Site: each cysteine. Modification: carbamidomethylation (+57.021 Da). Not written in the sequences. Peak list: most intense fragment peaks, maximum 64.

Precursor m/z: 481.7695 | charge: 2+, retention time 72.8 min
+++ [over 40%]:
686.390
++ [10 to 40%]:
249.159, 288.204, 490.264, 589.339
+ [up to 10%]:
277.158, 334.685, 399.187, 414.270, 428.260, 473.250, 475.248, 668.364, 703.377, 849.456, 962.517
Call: LYPVSDLR
Probability: 0.99
Not ruled out: none close
Modified residues: none | Molecular formula: C44H71N11O13 | Monoisotopic mass: 961.5233 Da | Error: +1.2 ppm | Intensity explained: 89% | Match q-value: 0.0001 | From protein: Large ribosomal subunit protein mL62 (mrpl58.L, A0A974BY13) | Residues: 34-41 | Taxon: Xenopus laevis | Measured neutral mass: 961.524 Da | Order taken from the database: S5-D6, L7-R8
Labelled peaks: 686.39 [y6], 288.20 [y2], 490.26 [y4], 249.16 [a2], 589.34 [y5], 277.16 [b2], 473.25 [y4-NH3], 849.46 [y7]

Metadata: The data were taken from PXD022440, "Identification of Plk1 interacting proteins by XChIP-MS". Material from Xenopus laevis was analysed. Recorded for this sample: material: chromatin immunoprecipitate from sperm nuclei replicated in egg extract; extract: formaldehyde cross-linked chromatin immunoprecipitation, in-gel tryptic digest. Protease: trypsin. What were the spectra measured on? TripleTOF 4600.